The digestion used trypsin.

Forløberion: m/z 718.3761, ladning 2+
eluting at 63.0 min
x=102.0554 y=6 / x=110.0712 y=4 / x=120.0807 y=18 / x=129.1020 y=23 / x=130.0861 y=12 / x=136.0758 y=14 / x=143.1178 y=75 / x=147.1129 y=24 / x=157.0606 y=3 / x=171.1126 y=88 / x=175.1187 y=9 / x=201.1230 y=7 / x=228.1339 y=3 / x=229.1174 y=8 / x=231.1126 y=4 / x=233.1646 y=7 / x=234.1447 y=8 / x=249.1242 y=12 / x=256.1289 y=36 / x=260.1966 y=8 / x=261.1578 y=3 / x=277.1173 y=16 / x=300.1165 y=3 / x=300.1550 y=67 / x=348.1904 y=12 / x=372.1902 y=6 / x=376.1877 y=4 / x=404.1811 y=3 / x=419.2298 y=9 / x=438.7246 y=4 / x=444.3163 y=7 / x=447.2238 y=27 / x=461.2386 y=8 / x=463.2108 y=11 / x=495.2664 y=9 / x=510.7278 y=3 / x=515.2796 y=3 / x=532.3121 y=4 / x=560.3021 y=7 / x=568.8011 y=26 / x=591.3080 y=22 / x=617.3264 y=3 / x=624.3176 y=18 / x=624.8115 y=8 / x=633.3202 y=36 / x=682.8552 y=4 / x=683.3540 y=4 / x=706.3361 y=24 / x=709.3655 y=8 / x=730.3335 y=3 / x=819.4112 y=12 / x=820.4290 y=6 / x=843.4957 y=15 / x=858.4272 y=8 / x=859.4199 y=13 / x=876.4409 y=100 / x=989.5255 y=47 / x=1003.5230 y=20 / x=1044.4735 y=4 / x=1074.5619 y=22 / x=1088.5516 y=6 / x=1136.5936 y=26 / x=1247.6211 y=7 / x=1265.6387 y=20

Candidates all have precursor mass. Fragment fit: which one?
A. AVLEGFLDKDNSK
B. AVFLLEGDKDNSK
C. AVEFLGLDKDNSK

Best fit: C
Matched fragment ions of the b and y series: 13 for A, 11 for B and 21 for C.

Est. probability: 0.99
Fragment ions: imm. E = 102.0554, imm. F = 120.0807, y1-H2O = 129.1020, y1-NH3 = 130.0861, a2 = 143.1178, y1 = 147.1129, b2 = 171.1126, int. VE-CO = 201.1230, int. VE = 229.1174, int. FL-CO = 233.1646, y2 = 234.1447, int. EF-CO = 249.1242, int. FL = 261.1578, int. EF = 277.1173, b3 = 300.1550, y3 = 348.1904, int. VEF = 376.1877, a4 = 419.2298, y8++ = 438.7246, b4 = 447.2238, y4 = 463.2108, y9++ = 495.2664, a5 = 532.3121, b5 = 560.3021, y10++ = 568.8011, y5 = 591.3080, b6 = 617.3264, y11-H2O++ = 624.3176, y11-NH3++ = 624.8115, y11++ = 633.3202, y12++ = 682.8552, y12++ M+1 = 683.3540, y6 = 706.3361, precursor-H2O++ = 709.3655, y8-H2O = 858.4272, y8-NH3 = 859.4199, y8 = 876.4409, y9 = 989.5255, b10 = 1088.5516, y10 = 1136.5936, y11-H2O = 1247.6211, y11 = 1265.6387